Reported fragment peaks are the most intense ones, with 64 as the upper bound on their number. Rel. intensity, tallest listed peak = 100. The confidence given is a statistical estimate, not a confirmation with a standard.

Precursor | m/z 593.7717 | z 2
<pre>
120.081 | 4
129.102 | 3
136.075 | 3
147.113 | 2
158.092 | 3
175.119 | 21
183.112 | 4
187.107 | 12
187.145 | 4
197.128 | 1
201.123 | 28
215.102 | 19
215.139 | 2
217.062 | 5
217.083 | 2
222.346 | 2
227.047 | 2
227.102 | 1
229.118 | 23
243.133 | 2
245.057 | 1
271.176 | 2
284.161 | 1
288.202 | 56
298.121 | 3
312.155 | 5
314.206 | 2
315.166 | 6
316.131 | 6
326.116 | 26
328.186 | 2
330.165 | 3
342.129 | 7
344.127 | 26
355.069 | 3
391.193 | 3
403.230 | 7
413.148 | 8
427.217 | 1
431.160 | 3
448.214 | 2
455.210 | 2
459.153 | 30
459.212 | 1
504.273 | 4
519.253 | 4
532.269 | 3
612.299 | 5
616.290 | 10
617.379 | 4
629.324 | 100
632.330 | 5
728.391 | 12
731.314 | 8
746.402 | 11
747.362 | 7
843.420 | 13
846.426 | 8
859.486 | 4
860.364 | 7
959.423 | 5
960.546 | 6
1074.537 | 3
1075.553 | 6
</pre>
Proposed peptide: C(+39.99)TVDVPEDLR (confidence 75%)
Observed mass: 1185.529 Da
Assignments:
y1-17	158.092
y1	175.119
internal-TV-18	183.112
internal-VD-28	187.107
internal-VP	197.128
internal-TV	201.123
internal-VD	215.102
a2	217.062
b2-18	227.047
internal-PE	227.102
internal-DL	229.118
b2	245.057
y2-17	271.176
y2	288.202
internal-DVP	312.155
y5(2+)	315.166
a3	316.131
b3-18	326.116
internal-PED	342.129
b3	344.127
y3	403.230
a4	431.160
internal-PEDL	455.210
b4	459.153
y4	532.269
y5-17	612.299
y5	629.324
y6	728.391
y7	843.420

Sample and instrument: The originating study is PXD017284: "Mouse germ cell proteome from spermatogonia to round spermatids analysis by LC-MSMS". The sample was prepared from Mus musculus. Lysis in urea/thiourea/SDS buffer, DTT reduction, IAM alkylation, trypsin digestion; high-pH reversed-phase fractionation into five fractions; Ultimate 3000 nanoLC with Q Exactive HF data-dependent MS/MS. Sample details: material: male germ cells; time: round spermatids; fraction: fraction 1. Digestion: trypsin. Note that the data were acquired on Q Exactive HF with HCD fragmentation.